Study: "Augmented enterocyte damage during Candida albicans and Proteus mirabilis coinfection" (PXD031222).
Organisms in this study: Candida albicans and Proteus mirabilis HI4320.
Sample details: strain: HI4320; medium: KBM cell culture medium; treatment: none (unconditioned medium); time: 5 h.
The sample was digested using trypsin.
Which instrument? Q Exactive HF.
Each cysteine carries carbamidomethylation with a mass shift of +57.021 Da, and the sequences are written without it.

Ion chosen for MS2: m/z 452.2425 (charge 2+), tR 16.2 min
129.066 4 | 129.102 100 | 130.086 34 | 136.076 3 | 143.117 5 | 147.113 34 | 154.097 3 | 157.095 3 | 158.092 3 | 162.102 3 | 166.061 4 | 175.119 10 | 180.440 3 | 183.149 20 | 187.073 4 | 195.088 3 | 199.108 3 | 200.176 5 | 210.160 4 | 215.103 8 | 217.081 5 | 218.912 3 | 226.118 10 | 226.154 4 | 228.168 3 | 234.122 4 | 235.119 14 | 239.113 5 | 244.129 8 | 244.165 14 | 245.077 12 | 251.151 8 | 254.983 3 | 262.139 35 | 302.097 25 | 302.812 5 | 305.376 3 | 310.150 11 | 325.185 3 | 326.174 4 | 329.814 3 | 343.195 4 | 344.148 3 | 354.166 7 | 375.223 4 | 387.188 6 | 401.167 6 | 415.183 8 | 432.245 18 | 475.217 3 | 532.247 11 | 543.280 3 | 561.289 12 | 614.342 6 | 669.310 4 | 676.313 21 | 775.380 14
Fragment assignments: 129.102 y1-H2O, 130.086 y1-NH3, 147.113 y1, 200.176 a2, 210.160 b2-H2O, 228.168 b2, 244.129 y2-H2O, 262.139 y2, 302.097 internal-DEG, 325.185 b3-H2O, 326.174 b3-NH3, 343.195 b3, 375.223 y3, 401.167 internal-VDEG, 415.183 internal-DEGI, 432.245 y4, 543.280 y5-H2O, 561.289 y5, 676.313 y6, 775.380 y7
Proposed sequence: KVDEGIDK (secure)
Modified residues: none | Molecular formula: C38H66N10O15 | Calculated monoisotopic mass: 902.4709 Da | Precursor mass error: -0.5 ppm | Share of listed intensity explained: 61% | Cleavages seen: 7 of 7 | Protein match: Lipoprotein (PMI0250, B4EUI6) | Location: 37-44 | Order taken from the database: none